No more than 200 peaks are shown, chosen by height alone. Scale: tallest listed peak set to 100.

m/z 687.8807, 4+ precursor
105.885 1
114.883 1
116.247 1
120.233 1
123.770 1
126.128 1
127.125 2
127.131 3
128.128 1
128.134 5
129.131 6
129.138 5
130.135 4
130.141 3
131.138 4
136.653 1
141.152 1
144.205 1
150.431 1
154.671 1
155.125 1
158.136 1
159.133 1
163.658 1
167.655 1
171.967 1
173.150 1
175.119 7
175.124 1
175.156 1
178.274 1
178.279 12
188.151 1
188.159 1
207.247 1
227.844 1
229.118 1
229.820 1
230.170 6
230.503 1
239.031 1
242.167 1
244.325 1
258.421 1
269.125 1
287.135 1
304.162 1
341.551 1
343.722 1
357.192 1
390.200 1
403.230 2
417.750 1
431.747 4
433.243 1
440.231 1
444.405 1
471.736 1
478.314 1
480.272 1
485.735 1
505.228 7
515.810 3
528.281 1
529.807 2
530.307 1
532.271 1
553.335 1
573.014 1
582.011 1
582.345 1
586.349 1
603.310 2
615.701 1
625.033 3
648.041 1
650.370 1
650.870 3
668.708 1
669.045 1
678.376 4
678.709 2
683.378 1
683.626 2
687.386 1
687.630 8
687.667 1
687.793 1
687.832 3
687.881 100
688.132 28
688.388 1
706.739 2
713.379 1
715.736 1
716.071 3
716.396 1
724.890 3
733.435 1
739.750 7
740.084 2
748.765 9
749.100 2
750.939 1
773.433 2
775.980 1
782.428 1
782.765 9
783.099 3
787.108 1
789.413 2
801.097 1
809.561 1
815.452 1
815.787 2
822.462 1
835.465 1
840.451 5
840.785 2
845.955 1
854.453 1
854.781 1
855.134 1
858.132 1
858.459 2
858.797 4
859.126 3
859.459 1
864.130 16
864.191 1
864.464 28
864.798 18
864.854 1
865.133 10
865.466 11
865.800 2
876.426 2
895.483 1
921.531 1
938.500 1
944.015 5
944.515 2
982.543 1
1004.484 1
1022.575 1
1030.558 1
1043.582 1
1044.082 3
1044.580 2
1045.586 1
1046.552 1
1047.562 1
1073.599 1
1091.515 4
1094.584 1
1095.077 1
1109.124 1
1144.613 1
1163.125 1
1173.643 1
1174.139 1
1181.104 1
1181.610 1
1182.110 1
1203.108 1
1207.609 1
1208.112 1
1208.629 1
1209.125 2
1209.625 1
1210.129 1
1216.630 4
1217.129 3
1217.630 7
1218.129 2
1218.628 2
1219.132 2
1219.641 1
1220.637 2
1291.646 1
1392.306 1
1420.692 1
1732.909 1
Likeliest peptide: (tmt)-C(cam)DK(tmt)PVLEK(tmt)SQC(cam)LAEVER
Est. probability: 99%
Modified residues: a TMT 6/10/11-plex tag on the N-terminus, carbamidomethylation on C1, a TMT 6/10/11-plex tag on K3, a TMT 6/10/11-plex tag on K8 and carbamidomethylation on C11
Precursor mass error: +0.7 ppm
Matched intensity: 58%
Bonds covered: 16 of 16
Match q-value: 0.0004
Observed mass: 2747.494 Da
Peptide ends: one end was not made by the enzyme
Assignments:
* 126.128 = tag reporter
* 127.125 = tag reporter
* 127.131 = tag reporter
* 128.128 = tag reporter
* 128.134 = tag reporter
* 129.131 = tag reporter
* 129.138 = tag reporter
* 130.135 = tag reporter
* 130.141 = tag reporter
* 131.138 = tag reporter
* 175.119 = y(1)+
* 229.118 = internal-EV
* 230.170 = tag ion
* 287.135 = y(2)-NH3+
* 304.162 = y(2)+
* 390.200 = b(1)+
* 403.230 = y(3)+
* 431.747 = b(3)++
* 480.272 = b(4)++
* 505.228 = b(2)+
* 529.807 = b(5)++
* 530.307 = b(5)++ isotope
* 532.271 = y(4)+
* 553.335 = b(8)+++
* 582.345 = b(9)+++
* 586.349 = b(6)++
* 603.310 = y(5)+
* 625.033 = b(10)+++
* 650.870 = b(7)++
* 678.376 = b(11)+++
* 678.709 = b(11)+++ isotope
* 683.378 = precursor-H2O++++
* 683.626 = precursor-NH3++++
* 687.881 = precursor++++
* 688.132 = precursor++++ isotope
* 688.388 = precursor++++ 2nd isotope
* 716.071 = b(12)+++
* 716.396 = y(6)+
* 724.890 = y(10)++
* 739.750 = b(13)+++
* 740.084 = b(13)+++ isotope
* 748.765 = y(15)+++
* 749.100 = y(15)+++ isotope
* 782.765 = b(14)+++
* 783.099 = b(14)+++ isotope
* 787.108 = y(16)+++
* 789.413 = y(11)++
* 815.787 = b(15)+++
* 845.955 = y(12)++
* 858.797 = b(16)+++
* 859.126 = b(16)+++ isotope
* 859.459 = b(16)+++ 2nd isotope
* 876.426 = y(7)+
* 895.483 = y(13)++
* 944.015 = y(14)++
* 944.515 = y(14)++ isotope
* 1004.484 = y(8)+
* 1073.599 = b(12)++
* 1091.515 = y(9)+
* 1109.124 = b(13)++
* 1173.643 = b(14)++
* 1174.139 = b(14)++ isotope

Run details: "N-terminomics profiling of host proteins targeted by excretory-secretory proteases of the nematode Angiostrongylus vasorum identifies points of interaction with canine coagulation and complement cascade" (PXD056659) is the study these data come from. Species listed for the study: Canis lupus familiaris and Angiostrongylus vasorum. The sample: material: serum; health: healthy; tmt channels: Angiostrongylus vasorum ESP-treated and PBS control, 5 dogs each; extract: post-polymer N-terminal peptides (TAILS). Proteins were cut into peptides with trypsin. Peptides were fragmented with HCD and the spectra were recorded on Orbitrap Fusion Lumos.